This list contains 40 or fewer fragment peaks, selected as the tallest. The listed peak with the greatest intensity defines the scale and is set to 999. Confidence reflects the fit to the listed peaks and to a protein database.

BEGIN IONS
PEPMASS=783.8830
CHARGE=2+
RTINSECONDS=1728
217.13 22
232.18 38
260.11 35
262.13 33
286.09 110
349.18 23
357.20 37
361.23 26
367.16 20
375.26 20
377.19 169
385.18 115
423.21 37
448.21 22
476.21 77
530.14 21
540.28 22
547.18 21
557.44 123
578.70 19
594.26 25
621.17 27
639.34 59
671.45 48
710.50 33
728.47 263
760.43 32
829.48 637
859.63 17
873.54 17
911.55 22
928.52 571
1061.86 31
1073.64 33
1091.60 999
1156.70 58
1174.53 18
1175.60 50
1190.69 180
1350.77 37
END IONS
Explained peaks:
b2: 217.13
y2: 262.13
a3: 349.18
y3: 361.23
b3: 377.19
a4: 448.21
b4: 476.21
y5-NH3: 540.28
y5: 557.44
b5-H2O: 621.17
b5: 639.34
y6: 671.45
y7: 728.47
y8: 829.48
y9-NH3: 911.55
y9: 928.52
y10-H2O: 1073.64
y10: 1091.60
y11: 1190.69
y12: 1350.77
Interpretation: TDC(+57.02)VYVTGNPVVSR - 99%
Modifications: carbamidomethylation on C3
Monoisotopic mass: 1565.7508 Da
Precursor mass error: +0.4 ppm
Intensity explained: 82%
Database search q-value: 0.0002
Order taken from the database: T1-D2, P10-V11, S13-R14

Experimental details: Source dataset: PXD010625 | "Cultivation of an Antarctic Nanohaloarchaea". Sample details: run type: fraction series; organism: Candidatus Nanohaloarchaeum antarcticus with Halorubrum lacusprofundi (enrichment co-culture); material: cells (whole cell protein extract); extract: SDS-PAGE gel slice, in-gel trypsin digest; fraction: gel slice below 52 kDa. Proteolytic enzyme: trypsin. Spectra were acquired on Orbitrap Fusion Lumos. Low-resolution MS/MS; allow 0.5 m/z on fragment masses.